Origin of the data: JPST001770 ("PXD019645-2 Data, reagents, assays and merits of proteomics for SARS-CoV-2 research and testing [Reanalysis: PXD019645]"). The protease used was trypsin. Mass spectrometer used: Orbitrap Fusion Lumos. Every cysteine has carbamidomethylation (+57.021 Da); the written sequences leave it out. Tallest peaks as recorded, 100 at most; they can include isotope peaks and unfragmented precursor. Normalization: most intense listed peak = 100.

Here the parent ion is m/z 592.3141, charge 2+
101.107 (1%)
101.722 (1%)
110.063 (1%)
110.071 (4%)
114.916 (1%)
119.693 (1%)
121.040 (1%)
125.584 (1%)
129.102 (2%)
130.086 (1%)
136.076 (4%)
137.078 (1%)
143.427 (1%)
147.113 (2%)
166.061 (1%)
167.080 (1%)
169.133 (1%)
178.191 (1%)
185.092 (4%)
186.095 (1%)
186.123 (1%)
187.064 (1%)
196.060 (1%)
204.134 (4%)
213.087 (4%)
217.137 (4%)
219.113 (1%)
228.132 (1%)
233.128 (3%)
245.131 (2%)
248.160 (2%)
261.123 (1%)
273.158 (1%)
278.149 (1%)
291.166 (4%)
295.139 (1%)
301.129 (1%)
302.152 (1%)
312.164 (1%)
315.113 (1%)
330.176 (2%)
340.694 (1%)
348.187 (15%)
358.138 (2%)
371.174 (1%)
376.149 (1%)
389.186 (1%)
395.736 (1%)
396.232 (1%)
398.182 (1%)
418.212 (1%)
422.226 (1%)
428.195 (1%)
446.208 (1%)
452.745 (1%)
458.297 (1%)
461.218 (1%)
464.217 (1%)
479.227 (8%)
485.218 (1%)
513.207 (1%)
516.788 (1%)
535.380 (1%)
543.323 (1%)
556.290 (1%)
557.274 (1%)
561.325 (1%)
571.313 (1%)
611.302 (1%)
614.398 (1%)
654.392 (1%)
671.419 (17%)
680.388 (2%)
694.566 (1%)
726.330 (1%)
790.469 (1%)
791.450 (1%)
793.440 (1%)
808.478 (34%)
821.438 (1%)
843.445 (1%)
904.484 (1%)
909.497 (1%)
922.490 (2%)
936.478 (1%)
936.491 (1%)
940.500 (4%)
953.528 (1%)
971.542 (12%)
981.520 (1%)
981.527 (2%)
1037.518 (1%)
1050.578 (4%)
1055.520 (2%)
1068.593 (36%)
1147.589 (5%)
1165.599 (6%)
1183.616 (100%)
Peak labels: y1 +K = 147.113 | y2 +T = 248.160 | y4 +PL = 458.297 | y5 +R = 614.398 | y6 +G = 671.419 | y7 +H = 808.478 | y8 +Y = 971.542 | y9 +P = 1068.593 | b2 +DP = 213.087 | b3 +Y = 376.149 | b4 +H = 513.207 | b6 +GR = 726.330 | b9 +PLT = 1037.518 | y1-H2O = 129.102 | y1-NH3 = 130.086 | y6-NH3 = 654.392 | y7-H2O = 790.469 | y7-NH3 = 791.450 | y7-H2O(2+) = 395.736 | y7-NH3(2+) = 396.232 | y8-H2O = 953.528 | y9-H2O = 1050.578 | b3-H2O = 358.138 | a2 = 185.092 | prec = 1183.616 | int(PY-CO) = 233.128 | int(PY) = 261.123 | int(YH) = 301.129 | int(PYH) = 398.182 | int(PYHGR) = 611.302 | imm. K = 101.107 | imm. H = 110.071 | imm. Y = 136.076 | imm. Y M+1 = 137.078 | a2 M+1 = 186.095
Peptide call: DPYHGRPLTK
Confidence: 99%
Alternative assignments: nothing close
Formula: C53H82N16O15 | Calculated monoisotopic mass: 1182.6146 Da | Precursor error: -0.8 ppm | Share of listed intensity explained: 72% | Bond coverage: 8 of 9 | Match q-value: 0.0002 | Precursor neutral mass: 1182.614 Da